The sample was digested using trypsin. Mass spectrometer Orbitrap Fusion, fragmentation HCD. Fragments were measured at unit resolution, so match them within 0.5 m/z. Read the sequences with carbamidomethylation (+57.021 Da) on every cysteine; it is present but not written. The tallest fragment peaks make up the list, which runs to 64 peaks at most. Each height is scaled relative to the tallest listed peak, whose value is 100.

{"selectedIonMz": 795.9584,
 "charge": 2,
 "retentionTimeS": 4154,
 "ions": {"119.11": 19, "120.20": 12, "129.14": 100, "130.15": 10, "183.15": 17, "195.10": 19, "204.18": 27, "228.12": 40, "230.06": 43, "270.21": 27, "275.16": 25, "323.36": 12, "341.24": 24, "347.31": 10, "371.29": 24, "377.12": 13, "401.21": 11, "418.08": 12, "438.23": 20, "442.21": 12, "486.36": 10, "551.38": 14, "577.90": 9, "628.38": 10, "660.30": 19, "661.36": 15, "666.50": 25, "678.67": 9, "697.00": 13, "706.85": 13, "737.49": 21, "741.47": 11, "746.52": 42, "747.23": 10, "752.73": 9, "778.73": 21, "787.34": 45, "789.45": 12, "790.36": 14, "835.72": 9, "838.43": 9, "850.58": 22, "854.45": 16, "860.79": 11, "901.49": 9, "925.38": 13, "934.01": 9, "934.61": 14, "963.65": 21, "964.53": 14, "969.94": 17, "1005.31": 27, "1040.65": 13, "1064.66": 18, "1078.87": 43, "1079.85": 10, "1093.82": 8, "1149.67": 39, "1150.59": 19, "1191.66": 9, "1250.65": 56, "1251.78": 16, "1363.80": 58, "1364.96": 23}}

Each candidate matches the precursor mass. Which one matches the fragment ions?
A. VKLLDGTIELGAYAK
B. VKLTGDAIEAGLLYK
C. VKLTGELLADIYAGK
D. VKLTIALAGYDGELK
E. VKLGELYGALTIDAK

C; VKLTGELLADIYAGK.

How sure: almost certain, 99%
Labelled peaks: 129.14 y(1)-H2O, 204.18 y(2), 228.12 b(2), 275.16 y(3), 323.36 b(3)-H2O, 341.24 b(3), 438.23 y(4), 442.21 b(4), 551.38 y(5), 628.38 b(6), 666.50 y(6), 737.49 y(7), 741.47 b(7), 746.52 y(14)++, 787.34 prec-H2O++, 850.58 y(8), 854.45 b(8), 963.65 y(9), 964.53 y(9) M+1, 1040.65 b(10), 1149.67 y(11), 1150.59 y(11) M+1, 1250.65 y(12), 1251.78 y(12) M+1, 1363.80 y(13), 1364.96 y(13) M+1